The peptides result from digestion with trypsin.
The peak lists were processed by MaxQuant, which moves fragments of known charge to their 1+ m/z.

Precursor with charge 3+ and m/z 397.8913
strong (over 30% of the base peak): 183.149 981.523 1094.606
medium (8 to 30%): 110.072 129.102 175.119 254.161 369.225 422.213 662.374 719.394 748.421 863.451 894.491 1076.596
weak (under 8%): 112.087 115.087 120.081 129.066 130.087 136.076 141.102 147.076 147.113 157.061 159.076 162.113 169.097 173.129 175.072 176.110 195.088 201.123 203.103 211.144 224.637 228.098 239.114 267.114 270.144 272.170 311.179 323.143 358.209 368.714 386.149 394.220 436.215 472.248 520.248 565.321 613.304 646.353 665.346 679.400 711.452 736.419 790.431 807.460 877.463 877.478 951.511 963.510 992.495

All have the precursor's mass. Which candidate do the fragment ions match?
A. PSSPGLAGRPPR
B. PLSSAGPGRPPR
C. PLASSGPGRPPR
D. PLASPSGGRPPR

(B)
How many b and y ions does each candidate match? 4 for A, 11 for B, 9 for C and 6 for D.

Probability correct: 0.99
Peaks accounted for: {"112.087": "imm. R-NH3", "129.066": "internal-AG", "147.076": "internal-SS-CO", "157.061": "internal-SS-H2O", "159.076": "internal-SA", "173.129": "internal-LS-CO", "175.072": "internal-SS", "175.119": "y1", "183.149": "a2", "201.123": "internal-LS", "211.144": "b2", "254.161": "y2-H2O", "272.170": "y2", "368.714": "y7 2+", "369.225": "y3", "565.321": "y5-NH3", "662.374": "y6-NH3", "679.400": "y6", "719.394": "y7-NH3", "736.419": "y7", "790.431": "y8-NH3", "807.460": "y8", "877.463": "y9-NH3", "894.491": "y9", "963.510": "y10-H2O", "981.523": "y10", "1076.596": "y11-H2O", "1094.606": "y11"}